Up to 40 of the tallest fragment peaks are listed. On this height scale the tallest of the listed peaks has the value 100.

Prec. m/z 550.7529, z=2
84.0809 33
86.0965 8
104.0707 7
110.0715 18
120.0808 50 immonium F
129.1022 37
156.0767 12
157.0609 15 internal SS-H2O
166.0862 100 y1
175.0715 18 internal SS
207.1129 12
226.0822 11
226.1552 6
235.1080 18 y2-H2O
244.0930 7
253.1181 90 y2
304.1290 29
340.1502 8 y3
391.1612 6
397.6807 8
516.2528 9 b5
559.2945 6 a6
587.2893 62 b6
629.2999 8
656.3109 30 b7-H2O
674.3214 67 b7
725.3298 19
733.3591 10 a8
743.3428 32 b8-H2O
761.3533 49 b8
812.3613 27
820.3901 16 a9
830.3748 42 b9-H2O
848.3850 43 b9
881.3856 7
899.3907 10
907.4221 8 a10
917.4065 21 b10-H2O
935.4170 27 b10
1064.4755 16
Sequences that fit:
* RQSSGASSSSF (0.99)
Theoretical neutral mass: 1099.4894 Da
Precursor error: +1.7 ppm
Cleavages seen: 6 of 10
Taxon: Homo sapiens
Measured neutral mass: 1099.491 Da
Residues the ladder does not order: R1-G5

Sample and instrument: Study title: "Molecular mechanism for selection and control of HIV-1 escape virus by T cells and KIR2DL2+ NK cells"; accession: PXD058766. The study's record names Homo sapiens and Human immunodeficiency virus 1. Conditions of this sample: strain: CD4.221-C*12:02; material: B lymphoblastoid cells; treatment: HIV-1 NL4-3 PolV472A infection; genotype: virus Pol V472A mutant; time: 3 days post infection; extract: HLA class I peptides (W6/32 immunoprecipitation); fraction: odd fraction pool. Enzyme: none (no digestion step). Note that the instrument was Q Exactive HF.